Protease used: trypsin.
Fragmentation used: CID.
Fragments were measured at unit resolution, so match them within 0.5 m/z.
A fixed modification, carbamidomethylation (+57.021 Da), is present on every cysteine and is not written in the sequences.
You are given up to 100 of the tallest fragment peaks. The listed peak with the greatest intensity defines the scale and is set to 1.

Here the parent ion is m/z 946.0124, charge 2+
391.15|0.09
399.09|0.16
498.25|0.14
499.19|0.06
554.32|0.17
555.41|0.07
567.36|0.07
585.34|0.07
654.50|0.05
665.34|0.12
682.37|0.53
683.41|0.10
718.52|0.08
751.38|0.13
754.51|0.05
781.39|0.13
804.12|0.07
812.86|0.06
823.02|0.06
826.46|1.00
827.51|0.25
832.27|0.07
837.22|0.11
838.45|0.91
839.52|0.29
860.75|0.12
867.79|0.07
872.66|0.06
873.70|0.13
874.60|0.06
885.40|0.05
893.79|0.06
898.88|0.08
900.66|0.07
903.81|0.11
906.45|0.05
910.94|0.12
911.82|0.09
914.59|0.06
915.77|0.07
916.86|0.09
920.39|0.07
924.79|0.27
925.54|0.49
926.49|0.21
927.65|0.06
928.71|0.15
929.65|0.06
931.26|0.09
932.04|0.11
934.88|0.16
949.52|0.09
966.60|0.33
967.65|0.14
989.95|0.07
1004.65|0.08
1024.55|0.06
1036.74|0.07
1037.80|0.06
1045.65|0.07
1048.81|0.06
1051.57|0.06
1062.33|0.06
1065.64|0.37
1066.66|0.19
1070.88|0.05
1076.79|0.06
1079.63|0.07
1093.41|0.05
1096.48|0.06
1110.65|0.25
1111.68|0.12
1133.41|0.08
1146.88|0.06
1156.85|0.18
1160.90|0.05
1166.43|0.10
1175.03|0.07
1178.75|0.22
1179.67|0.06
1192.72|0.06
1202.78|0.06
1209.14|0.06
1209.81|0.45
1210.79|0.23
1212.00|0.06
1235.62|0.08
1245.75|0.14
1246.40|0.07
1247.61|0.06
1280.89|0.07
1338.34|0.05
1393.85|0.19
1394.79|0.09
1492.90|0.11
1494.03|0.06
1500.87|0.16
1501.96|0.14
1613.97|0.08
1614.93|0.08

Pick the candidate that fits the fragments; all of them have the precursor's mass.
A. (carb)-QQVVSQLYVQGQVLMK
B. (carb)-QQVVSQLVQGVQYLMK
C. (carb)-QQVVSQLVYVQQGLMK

The answer is B. The b and y ions that match come to 13 for A, 20 for B and 14 for C.

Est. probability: 90%
Identified fragments: 826.46: b7, 838.45: y7, 682.37: y5, 925.54: b8, 1209.81: b11, 1065.64: y9, 966.60: y8, 839.52: y7 iso1, 1110.65: b10, 827.51: b7 iso1, 1210.79: b11 iso1, 1178.75: y10, 926.49: b8 iso1, 1393.85: y12, 1066.66: y9 iso1, 554.32: y4, 1500.87: b13, 967.65: y8 iso1, 498.25: b4, 1501.96: b13 iso1, 781.39: y6, 665.34: y5-NH3, 860.75: y15^2, 1111.68: b10 iso1, 1492.90: y13, 683.41: y5 iso1, 391.15: y3, 1394.79: y12 iso1, 949.52: y8-NH3, 1613.97: b14, 1614.93: b14 iso1, 567.36: b5-H2O, 555.41: y4 iso1, 585.34: b5, 1494.03: y13 iso1, 1179.67: y10 iso1, 1192.72: b11-NH3